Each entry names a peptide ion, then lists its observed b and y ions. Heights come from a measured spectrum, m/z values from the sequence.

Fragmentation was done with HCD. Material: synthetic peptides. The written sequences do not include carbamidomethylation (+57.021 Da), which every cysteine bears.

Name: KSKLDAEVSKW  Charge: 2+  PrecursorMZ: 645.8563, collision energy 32
BEGIN PEAKS
205.097, 31.0 <y1>
216.134, 100.0 <b2>
333.192, 34.3 <y2>
344.229, 10.6 <b3>
420.224, 23.4 <y3>
519.293, 8.2 <y4>
543.811, 29.1 <b10²⁺>
572.340, 15.6 <b5>
643.377, 16.0 <b6>
719.372, 21.1 <y6>
772.420, 34.7 <b7>
834.399, 15.2 <y7>
871.488, 66.7 <b8>
947.483, 20.4 <y8>
958.520, 70.2 <b9>
1086.615, 10.2 <b10>
1162.610, 18.6 <y10>
END PEAKS

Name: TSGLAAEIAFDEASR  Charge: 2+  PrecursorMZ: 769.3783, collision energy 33
BEGIN PEAKS
175.119, 12.2 <y1>
189.087, 14.2 <b2>
246.108, 56.9 <b3>
262.151, 7.0 <y2>
333.188, 18.1 <y3>
359.193, 20.4 <b4>
430.230, 16.3 <b5>
462.231, 48.1 <y4>
501.267, 9.4 <b6>
577.258, 21.7 <y5>
630.309, 10.1 <b7>
724.326, 46.2 <y6>
743.393, 2.0 <b8>
795.363, 99.7 <y7>
814.430, 1.1 <b9>
908.447, 80.4 <y8>
1037.490, 74.4 <y9>
1108.527, 100.0 <y10>
1179.564, 86.6 <y11>
1292.648, 4.3 <y12>
1349.670, 8.7 <y13>
1436.702, 0.8 <y14>
END PEAKS

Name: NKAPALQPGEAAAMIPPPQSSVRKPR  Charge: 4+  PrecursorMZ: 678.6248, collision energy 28
BEGIN PEAKS
175.119, 0.3 <y1>
243.145, 2.1 <b2>
272.172, 0.3 <y2>
298.182, 0.5 <b6²⁺>
314.182, 2.4 <b3>
352.209, 0.2 <y9³⁺>
362.211, 1.1 <b7²⁺>
384.560, 0.7 <y10³⁺>
400.267, 0.1 <y3>
410.737, 0.3 <b8²⁺>
411.235, 0.8 <b4>
416.911, 11.9 <y11³⁺>
439.248, 0.3 <b9²⁺>
454.605, 0.9 <y12³⁺>
482.272, 1.9 <b5>
503.769, 1.8 <b10²⁺>
527.809, 1.3 <y9²⁺>
539.288, 3.0 <b11²⁺>
574.807, 4.8 <b12²⁺>
576.336, 4.6 <y10²⁺>
595.356, 3.5 <b6>
610.325, 9.8 <b13²⁺>
624.862, 100.0 <y11²⁺>
663.695, 7.7 <y19³⁺>
675.845, 6.6 <b14²⁺>
681.404, 14.1 <y12²⁺>
706.381, 1.6 <y20³⁺>
723.415, 9.0 <b7>
732.387, 3.1 <b15²⁺>
746.924, 11.4 <y13²⁺>
782.443, 10.0 <y14²⁺>
800.106, 0.8 <y23³⁺>
817.962, 5.6 <y15²⁺>
823.785, 0.4 <y24³⁺>
853.480, 2.8 <y16²⁺>
877.489, 0.2 <b9>
918.001, 0.6 <y17²⁺>
946.512, 0.6 <y18²⁺>
995.039, 3.1 <y19²⁺>
1006.532, 0.6 <b10>
1077.569, 0.6 <b11>
1078.562, 0.3 <b22²⁺>
1148.606, 0.4 <b12>
1219.643, 0.9 <b13>
1220.660, 0.6 <b24²⁺>
1248.717, 0.1 <y11>
1350.683, 1.2 <b14>
1463.767, 0.5 <b15>
END PEAKS

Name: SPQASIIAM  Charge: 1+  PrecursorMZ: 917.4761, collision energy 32
BEGIN PEAKS
185.092, 10.1 <b2>
313.151, 30.2 <b3>
384.188, 100.0 <b4>
471.220, 69.8 <b5>
584.304, 44.8 <b6>
697.388, 22.3 <b7>
END PEAKS

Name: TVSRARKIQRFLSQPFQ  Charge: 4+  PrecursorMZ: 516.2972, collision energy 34
BEGIN PEAKS
147.076, 25.9 <y1>
201.123, 3.9 <b2>
294.145, 1.3 <y2>
336.201, 0.9 <b6²⁺>
515.311, 10.2 <b13³⁺>
557.997, 100.0 <b14³⁺>
590.348, 17.2 <b15³⁺>
592.344, 1.4 <y14³⁺>
639.371, 18.7 <b16³⁺>
772.463, 1.9 <b13²⁺>
836.492, 3.4 <b14²⁺>
END PEAKS